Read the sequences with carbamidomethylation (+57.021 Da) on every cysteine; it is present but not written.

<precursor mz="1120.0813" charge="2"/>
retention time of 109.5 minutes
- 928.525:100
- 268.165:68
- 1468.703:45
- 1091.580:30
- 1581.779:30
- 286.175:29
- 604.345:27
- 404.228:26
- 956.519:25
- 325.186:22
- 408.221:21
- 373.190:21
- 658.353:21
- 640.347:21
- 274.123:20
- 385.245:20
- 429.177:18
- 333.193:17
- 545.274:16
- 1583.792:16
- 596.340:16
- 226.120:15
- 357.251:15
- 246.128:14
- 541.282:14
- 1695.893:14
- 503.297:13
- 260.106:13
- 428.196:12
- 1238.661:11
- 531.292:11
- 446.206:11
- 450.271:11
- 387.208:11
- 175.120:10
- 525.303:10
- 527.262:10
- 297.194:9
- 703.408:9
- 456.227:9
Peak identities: y2+ +WK at 333.193, y3+ +A at 404.228, y4+ +V at 503.297, y5+ +T at 604.345, y6+ +V at 703.408, y9+ +PGA at 928.525, y10+ +Y at 1091.580, y11+ +F at 1238.661, y13+ +S[Formyl]D at 1468.703, y14+ +I at 1581.779, b3+ +ATL at 286.175, b4+ +V at 385.245, b5+ +C at 545.274, b6+ +L at 658.353, y3-NH3+ at 387.208, b3-H2O+ at 268.165, b5-H2O+ at 527.262, b6-H2O+ at 640.347, a4+ at 357.251, internal-CL-CO at 246.128, internal-VC at 260.106, internal-CL at 274.123, internal-PGAV at 325.186, internal-LVC at 373.190, internal-PGAVTV at 525.303
Top hit: ATLVCLIS[Formyl]DFYPGAVTVAWK - probable
Monoisotopic mass: 2238.1395 Da; Mass error: +3.8 ppm; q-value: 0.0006; Precursor neutral mass: 2238.148 Da; Order taken from the database: A1-L3, S8-D9, P12-A14, W19-K20

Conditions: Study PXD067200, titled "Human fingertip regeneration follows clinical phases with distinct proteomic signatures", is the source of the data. The sample was obtained from Homo sapiens. Experimental condition: material: wound fluid; clinical group: fingertip amputation wound; treatment: silicone finger cap. The protease used was trypsin. What were the spectra measured on? Q Exactive HF.